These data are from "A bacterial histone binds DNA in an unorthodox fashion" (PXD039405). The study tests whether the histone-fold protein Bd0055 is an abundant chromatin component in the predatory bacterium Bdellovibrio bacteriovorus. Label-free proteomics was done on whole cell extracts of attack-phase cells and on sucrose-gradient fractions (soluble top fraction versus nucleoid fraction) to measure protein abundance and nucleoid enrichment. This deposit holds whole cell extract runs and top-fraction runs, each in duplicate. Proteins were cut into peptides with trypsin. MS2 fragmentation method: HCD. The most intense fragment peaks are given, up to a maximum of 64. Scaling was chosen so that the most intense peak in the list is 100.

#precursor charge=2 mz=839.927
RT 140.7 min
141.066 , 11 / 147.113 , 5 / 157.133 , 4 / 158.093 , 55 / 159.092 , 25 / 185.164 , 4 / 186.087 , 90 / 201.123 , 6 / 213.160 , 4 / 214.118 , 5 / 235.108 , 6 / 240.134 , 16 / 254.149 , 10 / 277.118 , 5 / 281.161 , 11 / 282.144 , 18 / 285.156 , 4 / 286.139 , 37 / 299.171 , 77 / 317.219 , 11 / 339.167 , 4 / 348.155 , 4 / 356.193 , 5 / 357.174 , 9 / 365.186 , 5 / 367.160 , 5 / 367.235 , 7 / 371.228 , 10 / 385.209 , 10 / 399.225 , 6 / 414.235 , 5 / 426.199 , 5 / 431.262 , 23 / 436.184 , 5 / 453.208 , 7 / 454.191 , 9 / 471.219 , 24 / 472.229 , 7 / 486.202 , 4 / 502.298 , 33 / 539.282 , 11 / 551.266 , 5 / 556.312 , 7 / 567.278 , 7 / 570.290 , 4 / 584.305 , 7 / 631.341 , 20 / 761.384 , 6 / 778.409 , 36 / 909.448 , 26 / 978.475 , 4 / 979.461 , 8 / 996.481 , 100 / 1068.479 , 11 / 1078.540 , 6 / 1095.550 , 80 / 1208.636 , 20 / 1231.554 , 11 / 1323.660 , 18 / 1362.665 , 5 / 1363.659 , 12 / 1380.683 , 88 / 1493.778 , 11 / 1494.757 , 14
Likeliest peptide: NAIGDIVSMFEANGLK
Est. probability: 0.99
Mods: none
Chemical formula: C73H119N19O24S
Matched intensity: 83%
Cleavages seen: 13 of 15
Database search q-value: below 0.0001
Taxon: Bdellovibrio bacteriovorus
Observed mass: 1677.839 Da
Order not shown by the fragments: N1-A2, G14-L15
Annotation:
141.066 , 11 (?) / 147.113 , 5 (y1) / 157.133 , 4 (?) / 158.093 , 55 (a2) / 159.092 , 25 (?) / 185.164 , 4 (internal IV-28) / 186.087 , 90 (b2) / 201.123 , 6 (?) / 213.160 , 4 (internal IV) / 214.118 , 5 (?) / 235.108 , 6 (?) / 240.134 , 16 (?) / 254.149 , 10 (?) / 277.118 , 5 (internal FE) / 281.161 , 11 (b3-18) / 282.144 , 18 (b3-17) / 285.156 , 4 (internal NGL) / 286.139 , 37 (internal IGD) / 299.171 , 77 (b3) / 317.219 , 11 (y3) / 339.167 , 4 (b4-17) / 348.155 , 4 (internal FEA) / 356.193 , 5 (b4) / 357.174 , 9 (internal AIGD) / 365.186 , 5 (?) / 367.160 , 5 (?) / 367.235 , 7 (?) / 371.228 , 10 (?) / 385.209 , 10 (internal GDIV) / 399.225 , 6 (internal IGDI) / 414.235 , 5 (y4-17) / 426.199 , 5 (?) / 431.262 , 23 (y4) / 436.184 , 5 (?) / 453.208 , 7 (b5-18) / 454.191 , 9 (b5-17) / 471.219 , 24 (b5) / 472.229 , 7 (?) / 486.202 , 4 (?) / 502.298 , 33 (y5) / 539.282 , 11 (?) / 551.266 , 5 (?) / 556.312 , 7 (a6) / 567.278 , 7 (b6-17) / 570.290 , 4 (?) / 584.305 , 7 (b6) / 631.341 , 20 (y6) / 761.384 , 6 (y7-17) / 778.409 , 36 (y7) / 909.448 , 26 (y8) / 978.475 , 4 (y9-18) / 979.461 , 8 (y9-17) / 996.481 , 100 (y9) / 1068.479 , 11 (?) / 1078.540 , 6 (?) / 1095.550 , 80 (y10) / 1208.636 , 20 (y11) / 1231.554 , 11 (?) / 1323.660 , 18 (y12) / 1362.665 , 5 (y13-18) / 1363.659 , 12 (y13-17) / 1380.683 , 88 (y13) / 1493.778 , 11 (y14) / 1494.757 , 14 (?)